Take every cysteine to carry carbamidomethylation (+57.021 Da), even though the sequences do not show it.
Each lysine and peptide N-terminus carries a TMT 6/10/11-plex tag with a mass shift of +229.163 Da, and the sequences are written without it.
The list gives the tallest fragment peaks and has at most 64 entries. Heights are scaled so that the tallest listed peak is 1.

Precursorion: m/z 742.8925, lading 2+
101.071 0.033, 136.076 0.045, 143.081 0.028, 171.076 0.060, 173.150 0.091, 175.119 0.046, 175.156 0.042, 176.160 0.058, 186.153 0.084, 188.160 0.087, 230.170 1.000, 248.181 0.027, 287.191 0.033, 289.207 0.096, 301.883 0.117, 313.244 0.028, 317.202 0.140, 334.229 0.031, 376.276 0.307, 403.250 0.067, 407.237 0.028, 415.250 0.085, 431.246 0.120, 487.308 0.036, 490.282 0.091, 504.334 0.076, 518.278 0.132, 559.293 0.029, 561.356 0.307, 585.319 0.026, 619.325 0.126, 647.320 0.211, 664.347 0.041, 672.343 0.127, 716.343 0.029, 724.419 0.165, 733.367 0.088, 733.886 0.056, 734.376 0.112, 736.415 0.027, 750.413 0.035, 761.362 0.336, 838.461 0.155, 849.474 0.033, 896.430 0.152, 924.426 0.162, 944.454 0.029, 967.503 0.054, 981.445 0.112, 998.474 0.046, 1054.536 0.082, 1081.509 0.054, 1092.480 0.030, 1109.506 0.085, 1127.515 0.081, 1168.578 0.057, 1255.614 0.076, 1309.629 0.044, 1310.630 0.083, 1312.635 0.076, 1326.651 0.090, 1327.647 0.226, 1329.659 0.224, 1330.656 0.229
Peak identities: 376.276 y1 | 504.334 y2 | 561.356 y3 | 724.419 y4 | 838.461 y5 | 967.503 y6 | 1054.536 y7 | 1168.578 y8 | 317.202 b1 | 431.246 b2 | 518.278 b3 | 647.320 b4 | 761.362 b5 | 924.426 b6 | 981.445 b7 | 1109.506 b8 | 487.308 y2-NH3 | 1092.480 b8-NH3 | 289.207 a1 | 403.250 a2 | 490.282 a3 | 619.325 a4 | 733.367 a5 | 896.430 a6 | 1081.509 a8 | 733.886 p-H2O++ | 734.376 p-NH3++ | 101.071 imm(Q) | 136.076 imm(Y) | 230.170 cleaved tag
Suggested sequence: SNSENYGQK, secure, 99%
PTMs: only the fixed ones
Calculated mass: 1483.7673 Da
Mass error: +2.1 ppm
Explained intensity: 65%
Bonds covered: 8 of 8
Protein match: Cardiomyopathy-associated protein 5 (Cmya5, Q70KF4)
Residues: 2077-2085
Observed mass: 1483.770 Da
Residues whose order the peaks leave open: none

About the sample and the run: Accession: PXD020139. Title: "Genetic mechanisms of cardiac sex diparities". Sample organism: Mus musculus. Sample details: material: heart; mixed conditions: sexes and strains or genotypes in one TMT set; fraction: 3. Peptides were generated by digestion with trypsin. Precursors were fragmented using HCD; instrument: Q Exactive HF.